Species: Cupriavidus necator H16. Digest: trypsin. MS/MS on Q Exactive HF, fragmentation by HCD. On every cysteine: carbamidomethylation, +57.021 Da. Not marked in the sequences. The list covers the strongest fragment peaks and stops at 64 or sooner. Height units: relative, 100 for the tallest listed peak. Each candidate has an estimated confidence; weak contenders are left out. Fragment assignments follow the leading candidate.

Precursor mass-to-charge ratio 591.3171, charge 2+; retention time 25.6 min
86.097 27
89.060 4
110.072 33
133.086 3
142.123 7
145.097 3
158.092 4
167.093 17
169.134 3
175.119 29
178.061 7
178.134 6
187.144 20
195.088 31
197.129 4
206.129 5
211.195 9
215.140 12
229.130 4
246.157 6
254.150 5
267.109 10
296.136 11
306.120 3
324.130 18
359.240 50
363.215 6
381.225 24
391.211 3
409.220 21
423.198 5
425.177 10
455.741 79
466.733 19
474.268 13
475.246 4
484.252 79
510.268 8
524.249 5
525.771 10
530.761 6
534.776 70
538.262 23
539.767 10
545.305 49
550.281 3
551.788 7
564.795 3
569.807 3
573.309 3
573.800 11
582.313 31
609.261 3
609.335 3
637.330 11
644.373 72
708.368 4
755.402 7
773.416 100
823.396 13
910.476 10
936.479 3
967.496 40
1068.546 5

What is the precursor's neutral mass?
The m/z less the proton mass (1.00728), all multiplied by 2, is 1180.620 Da.

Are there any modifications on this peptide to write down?
No, nothing to report.

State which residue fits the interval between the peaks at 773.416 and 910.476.
A gap of 137.060 fits histidine (H), residue mass 137.059.

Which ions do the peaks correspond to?
86.10 imm. L/I
110.07 imm. H
158.09 y(1)-17
167.09 internal GH-28
175.12 y(1)
187.14 a(2)
195.09 internal GH
197.13 b(2)-18
215.14 b(2)
229.13 y(2)-17
246.16 y(2)
254.15 b(3)-18
267.11 internal HE
296.14 internal TGH
306.12 internal GHE-18
324.13 internal GHE
359.24 y(3)
381.23 a(4)
391.21 b(4)-18
409.22 b(4)
423.20 internal GHEV
425.18 internal TGHE
455.74 y(8)(2+)
474.27 y(4)
475.25 y(9)-18(2+)
484.25 y(9)(2+)
510.27 a(5)
525.77 y(10)-18(2+)
534.78 y(10)(2+)
538.26 b(5)
545.31 y(5)
582.31 prec-18(2+)
609.34 a(6)
637.33 b(6)
644.37 y(6)
708.37 b(7)
755.40 y(7)-18
773.42 y(7)
823.40 b(8)
910.48 y(8)
936.48 b(9)
967.50 y(9)
1068.55 y(10)

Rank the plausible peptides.
LTGHEVADLAR
Confidence in the match: 0.99

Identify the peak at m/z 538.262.
At m/z 538.262 the ion is b(5), which denotes the first 5 residues (LTGHE), charge 1+.

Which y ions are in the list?
y1, y2, y3, y4, y5, y6, y7, y8, y9 and y10.